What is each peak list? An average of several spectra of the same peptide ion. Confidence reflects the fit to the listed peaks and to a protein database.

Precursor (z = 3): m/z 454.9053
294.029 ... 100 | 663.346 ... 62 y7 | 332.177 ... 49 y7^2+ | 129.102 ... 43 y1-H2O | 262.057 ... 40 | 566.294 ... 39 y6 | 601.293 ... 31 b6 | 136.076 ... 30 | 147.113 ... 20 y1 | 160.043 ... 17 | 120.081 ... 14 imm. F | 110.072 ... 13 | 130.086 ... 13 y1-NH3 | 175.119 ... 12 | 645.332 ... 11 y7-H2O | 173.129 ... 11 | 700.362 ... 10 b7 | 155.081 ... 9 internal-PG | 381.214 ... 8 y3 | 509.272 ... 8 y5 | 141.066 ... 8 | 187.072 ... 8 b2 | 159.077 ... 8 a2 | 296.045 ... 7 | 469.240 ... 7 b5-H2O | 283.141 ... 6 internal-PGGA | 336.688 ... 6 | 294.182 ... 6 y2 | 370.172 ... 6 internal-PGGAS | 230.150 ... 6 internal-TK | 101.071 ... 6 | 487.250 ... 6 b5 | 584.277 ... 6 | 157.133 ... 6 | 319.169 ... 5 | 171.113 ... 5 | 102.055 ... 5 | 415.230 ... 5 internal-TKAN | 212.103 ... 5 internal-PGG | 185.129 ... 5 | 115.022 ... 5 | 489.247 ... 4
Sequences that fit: {"ADTKANVPGGASFK": 0.99}
Elemental formula: C59H95N17O20
Backbone bonds with an ion: 9 of 13

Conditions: The sample comes from Escherichia coli. Fragmentation type: HCD.